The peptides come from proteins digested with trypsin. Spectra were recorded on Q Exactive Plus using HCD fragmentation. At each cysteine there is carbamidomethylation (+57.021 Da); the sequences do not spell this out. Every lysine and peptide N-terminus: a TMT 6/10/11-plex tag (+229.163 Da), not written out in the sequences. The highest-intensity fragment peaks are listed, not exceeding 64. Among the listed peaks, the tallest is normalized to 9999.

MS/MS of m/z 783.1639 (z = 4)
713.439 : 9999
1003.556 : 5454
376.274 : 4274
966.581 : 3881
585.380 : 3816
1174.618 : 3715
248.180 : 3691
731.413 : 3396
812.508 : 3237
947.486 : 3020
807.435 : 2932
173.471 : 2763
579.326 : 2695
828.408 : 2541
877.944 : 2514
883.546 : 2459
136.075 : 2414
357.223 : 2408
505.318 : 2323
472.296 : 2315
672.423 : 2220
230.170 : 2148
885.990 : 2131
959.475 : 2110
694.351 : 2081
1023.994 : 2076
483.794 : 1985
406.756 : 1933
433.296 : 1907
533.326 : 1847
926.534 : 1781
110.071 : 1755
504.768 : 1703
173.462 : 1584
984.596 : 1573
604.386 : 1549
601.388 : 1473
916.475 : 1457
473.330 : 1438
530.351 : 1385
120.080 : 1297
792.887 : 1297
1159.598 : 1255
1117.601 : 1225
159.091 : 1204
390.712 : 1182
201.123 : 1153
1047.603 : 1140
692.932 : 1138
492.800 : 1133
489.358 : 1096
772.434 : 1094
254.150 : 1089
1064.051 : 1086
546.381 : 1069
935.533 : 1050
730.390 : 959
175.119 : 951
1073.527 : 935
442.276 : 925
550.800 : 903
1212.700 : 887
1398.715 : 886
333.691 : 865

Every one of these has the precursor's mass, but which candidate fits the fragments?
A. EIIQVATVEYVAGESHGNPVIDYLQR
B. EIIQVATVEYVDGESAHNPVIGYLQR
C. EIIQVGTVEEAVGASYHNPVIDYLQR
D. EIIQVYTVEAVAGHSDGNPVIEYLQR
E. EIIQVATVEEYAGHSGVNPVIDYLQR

The answer is A.

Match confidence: 0.99
Fragment matches: b4 (713.439), y8 (1003.556), b7-H2O (966.581), b3 (585.380), y10 (1174.618), b5 (812.508), y6 (807.435), y4 (579.326), y15²⁺ (828.408), y16²⁺ (877.944), b6 (883.546), Imm-Y (136.075), b2 (472.296), cleaved tag (230.170), y17²⁺ (959.475), y5 (694.351), y18²⁺ (1023.994), Imm-H (110.071), b7 (984.596), y14²⁺ (792.887), y9 (1117.601), int(TV) (201.123), b18²⁺ (1064.051), y1 (175.119), y19²⁺ (1073.527), b9 (1212.700), y12 (1398.715)